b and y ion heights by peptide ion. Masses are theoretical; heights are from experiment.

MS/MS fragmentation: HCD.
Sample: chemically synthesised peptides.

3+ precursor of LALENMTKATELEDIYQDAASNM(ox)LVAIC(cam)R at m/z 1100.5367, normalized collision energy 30
- 175.12 / 13 y1
- 185.13 / 9 b2
- 298.21 / 4 b3
- 335.15 / 51 y2
- 427.26 / 3 b4
- 448.23 / 30 y3
- 519.27 / 100 y4
- 618.34 / 30 y5
- 658.35 / 3 b12++
- 672.34 / 9 b6
- 722.87 / 4 b13++
- 731.42 / 13 y6
- 773.39 / 4 b7
- 780.38 / 34 b14++
- 836.93 / 5 b15++
- 878.46 / 9 y7
- 901.48 / 5 b8
- 972.52 / 11 b9
- 992.50 / 16 y8
- 1073.57 / 12 b10
- 1079.53 / 47 y9
- 1150.57 / 24 y10
- 1202.61 / 18 b11
- 1221.61 / 16 y11
- 1336.63 / 18 y12
- 1464.69 / 9 y13
- 1559.76 / 11 b14

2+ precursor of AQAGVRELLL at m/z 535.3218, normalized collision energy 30
- 132.10 / 26 y1
- 200.10 / 54 b2
- 245.19 / 16 y2
- 271.14 / 10 b3
- 356.69 / 4 b7++
- 413.23 / 8 b8++
- 469.77 / 2 b9++
- 499.80 / 2 y9++
- 583.33 / 2 b6
- 643.41 / 9 y5
- 712.37 / 8 b7
- 742.48 / 5 y6
- 799.50 / 35 y7
- 825.46 / 36 b8
- 870.54 / 100 y8
- 938.54 / 19 b9

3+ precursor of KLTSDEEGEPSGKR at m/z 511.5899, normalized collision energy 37
- 175.12 / 12 y1
- 242.19 / 3 b2
- 272.66 / 43 y5++
- 303.21 / 1 y2
- 343.23 / 3 b3
- 360.24 / 10 y3
- 447.27 / 29 y4
- 544.32 / 100 y5
- 552.25 / 2 y10++
- 595.77 / 2 y11++
- 646.29 / 3 y12++
- 673.36 / 4 y6
- 674.34 / 13 b6
- 730.38 / 16 y7
- 803.38 / 3 b7
- 859.43 / 5 y8
- 860.40 / 14 b8
- 988.47 / 2 y9
- 989.44 / 5 b9
- 1103.50 / 2 y10
- 1190.53 / 2 y11

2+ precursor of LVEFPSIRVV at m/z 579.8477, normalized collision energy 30
- 118.09 / 5 y1
- 213.16 / 54 b2
- 335.72 / 20 y6++
- 342.20 / 31 b3
- 373.26 / 3 y3
- 409.25 / 6 y7++
- 489.27 / 3 b4
- 573.37 / 6 y5
- 670.42 / 100 y6
- 817.49 / 33 y7
- 946.54 / 68 y8
- 1045.60 / 4 y9

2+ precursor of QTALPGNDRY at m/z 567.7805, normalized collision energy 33
- 230.11 / 12 b2
- 301.15 / 9 b3
- 338.18 / 6 y2
- 361.17 / 15 y6++
- 414.23 / 2 b4
- 477.24 / 3 b9++
- 567.25 / 1 y4
- 624.27 / 7 y5
- 721.33 / 100 y6
- 834.41 / 10 y7
- 905.45 / 20 y8
- 1006.50 / 3 y9

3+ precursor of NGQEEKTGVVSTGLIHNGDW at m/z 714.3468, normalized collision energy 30
- 172.07 / 19 b2
- 205.10 / 43 y1
- 300.13 / 29 b3
- 320.12 / 13 y2
- 422.69 / 6 b8++
- 429.17 / 12 b4
- 472.23 / 17 b9++
- 506.75 / 11 y9++
- 521.76 / 11 b10++
- 558.22 / 20 b5
- 628.25 / 70 y5
- 741.33 / 39 y6
- 825.93 / 7 b16++
- 844.38 / 44 b8
- 854.42 / 26 y7
- 856.93 / 6 y16++
- 911.44 / 88 y8
- 921.46 / 14 y17++
- 943.45 / 93 b9
- 968.97 / 38 b19++
- 1012.48 / 48 y9
- 1014.00 / 8 y19++
- 1042.52 / 20 b10
- 1099.52 / 100 y10
- 1198.59 / 16 y11

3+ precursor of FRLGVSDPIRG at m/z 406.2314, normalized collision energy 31
- 221.64 / 28 y4++
- 232.14 / 5 y2
- 304.18 / 6 b2
- 345.22 / 20 y3
- 417.26 / 2 b3
- 442.28 / 100 y4
- 474.28 / 36 b4
- 557.30 / 7 y5
- 573.35 / 15 b5
- 644.34 / 8 y6
- 660.38 / 6 b6
- 775.41 / 10 b7